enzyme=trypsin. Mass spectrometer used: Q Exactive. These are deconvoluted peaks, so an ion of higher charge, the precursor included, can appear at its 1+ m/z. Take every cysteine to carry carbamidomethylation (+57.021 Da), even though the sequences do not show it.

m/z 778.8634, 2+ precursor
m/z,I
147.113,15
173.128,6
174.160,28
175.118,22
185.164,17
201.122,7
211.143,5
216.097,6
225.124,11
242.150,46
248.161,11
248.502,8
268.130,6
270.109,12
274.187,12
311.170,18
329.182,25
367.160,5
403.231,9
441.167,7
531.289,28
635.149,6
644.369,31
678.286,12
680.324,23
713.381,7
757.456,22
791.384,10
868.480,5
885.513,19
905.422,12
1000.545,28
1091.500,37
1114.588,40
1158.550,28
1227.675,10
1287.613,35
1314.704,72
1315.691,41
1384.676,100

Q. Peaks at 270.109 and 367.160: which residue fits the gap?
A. gap=97.051; residue=proline (P); residue mass=97.053

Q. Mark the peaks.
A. 147.113 is y1, 248.161 is y2, 791.384 is y7, 905.422 is y8, 1091.500 is y9, 1287.613 is y11, 1384.676 is y12, 270.109 is b3, 367.160 is b4

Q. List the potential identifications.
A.
#1 DGPPVWNIGDEETK [99%]

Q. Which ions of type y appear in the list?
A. y1, y2, y7, y8, y9, y11 and y12.

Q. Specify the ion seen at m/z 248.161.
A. The ion y2 accounts for m/z 248.161: the last 2 residues (TK), charge 1+.